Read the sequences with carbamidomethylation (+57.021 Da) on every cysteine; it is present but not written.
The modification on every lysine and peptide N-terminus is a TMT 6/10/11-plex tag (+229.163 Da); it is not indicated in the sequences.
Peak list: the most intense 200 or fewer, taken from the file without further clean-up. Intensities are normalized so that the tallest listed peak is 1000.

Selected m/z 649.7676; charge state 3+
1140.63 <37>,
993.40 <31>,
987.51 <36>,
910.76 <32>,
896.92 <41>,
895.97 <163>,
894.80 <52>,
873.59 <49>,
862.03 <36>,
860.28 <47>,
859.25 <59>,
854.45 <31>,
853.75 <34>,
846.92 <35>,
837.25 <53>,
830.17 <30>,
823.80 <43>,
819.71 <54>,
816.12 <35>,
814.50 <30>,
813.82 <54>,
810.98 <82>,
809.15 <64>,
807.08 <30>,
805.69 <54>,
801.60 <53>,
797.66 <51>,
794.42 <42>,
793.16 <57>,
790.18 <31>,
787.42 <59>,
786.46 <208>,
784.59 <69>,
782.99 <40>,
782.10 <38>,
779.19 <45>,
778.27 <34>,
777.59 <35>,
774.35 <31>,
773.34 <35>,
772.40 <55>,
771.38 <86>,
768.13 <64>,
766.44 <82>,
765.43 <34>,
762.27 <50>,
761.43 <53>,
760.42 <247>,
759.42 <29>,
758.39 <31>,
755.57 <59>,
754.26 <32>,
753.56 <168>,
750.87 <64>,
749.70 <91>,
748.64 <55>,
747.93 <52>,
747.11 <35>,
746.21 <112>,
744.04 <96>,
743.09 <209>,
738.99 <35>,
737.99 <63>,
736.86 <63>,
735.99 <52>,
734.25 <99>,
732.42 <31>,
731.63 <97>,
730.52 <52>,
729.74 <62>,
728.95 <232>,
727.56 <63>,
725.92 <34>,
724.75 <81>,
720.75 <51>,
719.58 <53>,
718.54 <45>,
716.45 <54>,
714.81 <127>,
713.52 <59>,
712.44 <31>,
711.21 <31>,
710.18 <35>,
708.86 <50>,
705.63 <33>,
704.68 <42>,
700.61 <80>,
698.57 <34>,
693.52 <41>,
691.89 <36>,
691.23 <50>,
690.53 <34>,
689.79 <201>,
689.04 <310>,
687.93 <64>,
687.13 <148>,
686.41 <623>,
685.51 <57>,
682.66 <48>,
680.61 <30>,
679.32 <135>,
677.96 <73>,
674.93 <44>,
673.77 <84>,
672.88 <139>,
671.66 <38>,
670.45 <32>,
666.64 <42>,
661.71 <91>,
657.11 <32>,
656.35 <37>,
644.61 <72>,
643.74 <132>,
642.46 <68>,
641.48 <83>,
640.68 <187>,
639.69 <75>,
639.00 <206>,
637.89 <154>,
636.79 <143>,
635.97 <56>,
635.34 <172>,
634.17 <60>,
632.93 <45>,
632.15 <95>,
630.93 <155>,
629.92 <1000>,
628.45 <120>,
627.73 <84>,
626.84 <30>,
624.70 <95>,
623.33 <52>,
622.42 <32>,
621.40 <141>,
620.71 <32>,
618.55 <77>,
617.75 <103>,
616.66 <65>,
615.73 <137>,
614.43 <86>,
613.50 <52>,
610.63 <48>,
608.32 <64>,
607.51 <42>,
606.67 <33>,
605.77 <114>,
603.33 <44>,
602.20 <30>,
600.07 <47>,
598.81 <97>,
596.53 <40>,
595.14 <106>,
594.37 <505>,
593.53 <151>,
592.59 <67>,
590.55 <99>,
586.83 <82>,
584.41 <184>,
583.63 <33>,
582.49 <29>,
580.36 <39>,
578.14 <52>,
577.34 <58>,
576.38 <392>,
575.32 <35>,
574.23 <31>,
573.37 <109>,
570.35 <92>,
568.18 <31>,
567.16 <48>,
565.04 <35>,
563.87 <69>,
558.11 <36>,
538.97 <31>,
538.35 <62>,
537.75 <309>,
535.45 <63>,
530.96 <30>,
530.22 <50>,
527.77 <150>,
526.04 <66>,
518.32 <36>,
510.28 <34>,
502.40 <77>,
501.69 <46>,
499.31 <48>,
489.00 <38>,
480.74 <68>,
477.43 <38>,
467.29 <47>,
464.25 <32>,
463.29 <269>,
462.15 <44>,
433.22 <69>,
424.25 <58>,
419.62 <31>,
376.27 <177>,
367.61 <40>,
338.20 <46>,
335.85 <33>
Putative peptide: KFLLNLAIISK, firm
PTMs: only the fixed ones; Formula: C85[13C]12H166N17[15N]3O20; Calculated monoisotopic mass: 1946.2901 Da; Mass error: -4.7 ppm; Matched intensity: 25%; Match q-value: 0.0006; Protein: Long-chain-fatty-acid--CoA ligase 5 (Acsl5, O88813); Observed mass: 1946.281 Da; Order taken from the database: K1-N5
Annotated peaks:
y1 376.27
y2 463.29
y3 576.38
y5 760.42
y6 873.59
b5++ 537.75
b6++ 594.37
b7++ 629.92
b8++ 686.41
b9++ 743.09
b10++ 786.46
y2 isotope 464.25
y3 isotope 577.34
y5 isotope 761.43

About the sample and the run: The sample was taken from Rattus norvegicus. Recorded for this sample: strain: Han Wistar (RjHan:WI); time: 12 weeks on diet; diet: CDAA and CSAA animals mixed in one TMT plex. For digestion, trypsin was used. Instrument: Orbitrap Fusion Lumos; fragmentation: CID. Low-resolution MS/MS; allow 0.5 m/z on fragment masses.